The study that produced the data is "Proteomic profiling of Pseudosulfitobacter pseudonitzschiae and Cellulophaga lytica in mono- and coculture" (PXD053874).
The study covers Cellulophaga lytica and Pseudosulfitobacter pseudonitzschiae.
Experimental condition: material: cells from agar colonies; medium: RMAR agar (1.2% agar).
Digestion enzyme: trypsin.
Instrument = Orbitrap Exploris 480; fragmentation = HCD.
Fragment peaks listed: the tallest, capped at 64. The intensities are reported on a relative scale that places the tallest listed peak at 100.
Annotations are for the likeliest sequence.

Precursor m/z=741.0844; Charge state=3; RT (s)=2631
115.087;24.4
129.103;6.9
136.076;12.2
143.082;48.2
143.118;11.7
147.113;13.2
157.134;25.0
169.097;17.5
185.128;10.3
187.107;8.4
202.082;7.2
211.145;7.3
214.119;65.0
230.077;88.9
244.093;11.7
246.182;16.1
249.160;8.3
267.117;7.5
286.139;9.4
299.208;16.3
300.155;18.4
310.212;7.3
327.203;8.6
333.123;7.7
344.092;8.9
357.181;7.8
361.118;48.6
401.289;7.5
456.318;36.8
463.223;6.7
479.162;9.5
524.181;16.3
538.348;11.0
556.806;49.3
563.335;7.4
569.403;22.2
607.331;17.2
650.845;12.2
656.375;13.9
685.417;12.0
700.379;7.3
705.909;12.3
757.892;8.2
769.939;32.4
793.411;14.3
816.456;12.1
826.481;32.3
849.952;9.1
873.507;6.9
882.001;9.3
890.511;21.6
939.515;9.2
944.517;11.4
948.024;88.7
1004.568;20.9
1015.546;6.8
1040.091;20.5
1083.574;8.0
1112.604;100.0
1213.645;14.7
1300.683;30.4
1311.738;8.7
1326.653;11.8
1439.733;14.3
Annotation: y1 +K = 147.113, y2 +V = 246.182, y4 +PI = 456.318, y5 +I = 569.403, y10++ = 563.335, y11 +W = 1311.738, y11++ = 656.375, y12++ +V = 705.909, y13++ +Q = 769.939, y14++ +L = 826.481, y15++ +Q = 890.511, y16++ +D = 948.024, y17++ +I = 1004.568, y18++ +A = 1040.091, b2 +AA = 143.082, b3 +A = 214.119, b4 +I = 327.203, y1-H2O = 129.103, y15-NH3++ = 882.001, y16-NH3++ = 939.515, a2 = 115.087, a4 = 299.208, int. AI-CO = 157.134, int. AI = 185.128, int. IP = 211.145, int. DQ = 244.093, int. AID = 300.155, int. PIV = 310.212
Possible peptides: {"AAAIDQLQVWADRVDIPIVK": "secure, 99%"}
Chemical formula: C101H165N27O29; Share of listed intensity explained: 49%; Cleavages seen: 13 of 19; Protein match: Signal recognition particle receptor FtsY (ftsY, F0R9J1); Species: Cellulophaga lytica; Residues the ladder does not order: A11-D15, P17-I18
Likely also present: DNMYIADVSTPAQMFHILR (3+), giving b2 = 230.077, b3 = 361.118, y3 = 401.289, b4 = 524.181, y4 = 538.348, y5 = 685.417, y6 = 816.456, y7 = 944.517, y8 = 1015.546, y9 = 1112.604, y10 = 1213.645, y11 = 1300.683